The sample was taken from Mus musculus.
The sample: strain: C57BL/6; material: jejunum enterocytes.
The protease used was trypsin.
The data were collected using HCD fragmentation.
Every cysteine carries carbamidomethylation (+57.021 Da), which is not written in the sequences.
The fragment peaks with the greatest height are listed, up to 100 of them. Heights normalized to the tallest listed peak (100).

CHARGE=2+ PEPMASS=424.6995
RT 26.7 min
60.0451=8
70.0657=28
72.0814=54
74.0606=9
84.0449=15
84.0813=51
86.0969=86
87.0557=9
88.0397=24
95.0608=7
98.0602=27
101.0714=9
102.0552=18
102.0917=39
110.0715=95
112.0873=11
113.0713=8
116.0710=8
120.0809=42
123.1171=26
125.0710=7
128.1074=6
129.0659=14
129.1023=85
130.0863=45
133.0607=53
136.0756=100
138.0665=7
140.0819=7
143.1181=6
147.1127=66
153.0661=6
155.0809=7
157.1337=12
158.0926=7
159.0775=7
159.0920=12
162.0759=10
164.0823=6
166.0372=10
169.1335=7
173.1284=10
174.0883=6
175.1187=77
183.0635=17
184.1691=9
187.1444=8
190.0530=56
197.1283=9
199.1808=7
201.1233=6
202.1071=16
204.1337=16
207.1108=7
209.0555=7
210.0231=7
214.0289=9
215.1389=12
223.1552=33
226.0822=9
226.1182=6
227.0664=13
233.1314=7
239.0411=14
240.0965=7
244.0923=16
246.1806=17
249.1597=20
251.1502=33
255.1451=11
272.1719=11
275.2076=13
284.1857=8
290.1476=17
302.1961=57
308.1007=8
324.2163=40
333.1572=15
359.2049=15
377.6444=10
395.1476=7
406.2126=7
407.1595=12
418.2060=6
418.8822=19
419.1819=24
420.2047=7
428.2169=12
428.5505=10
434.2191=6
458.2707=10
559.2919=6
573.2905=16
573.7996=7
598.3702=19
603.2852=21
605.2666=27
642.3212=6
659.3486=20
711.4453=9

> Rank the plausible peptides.
  (+42.01)-M(+15.99)NSVSPR (confidence 99%)

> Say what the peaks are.
Imm-S: 60.0451
Imm-P: 70.0657
Imm-V: 72.0814
Imm-N: 87.0557
Imm-R-NH3: 112.0873
y(1)-NH3: 158.0926
y(1): 175.1187
b(1): 190.0530
b(2)-CH4SO: 240.0965
y(2)-NH3: 255.1451
y(2): 272.1719
y(3): 359.2049
y(4): 458.2707
y(6)-NH3: 642.3212
y(6): 659.3486

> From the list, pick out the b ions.
b1.

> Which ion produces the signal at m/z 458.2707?
You are looking at y(4) at m/z 458.2707, which corresponds to the last 4 residues (VSPR), charge 1+.

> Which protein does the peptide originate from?
3-alpha-hydroxysteroid dehydrogenase type 1 (Akr1c14, Q91WT7), residues 1 to 7.

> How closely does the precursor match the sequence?
Theoretical m/z 424.7002; mass error -1.6 ppm.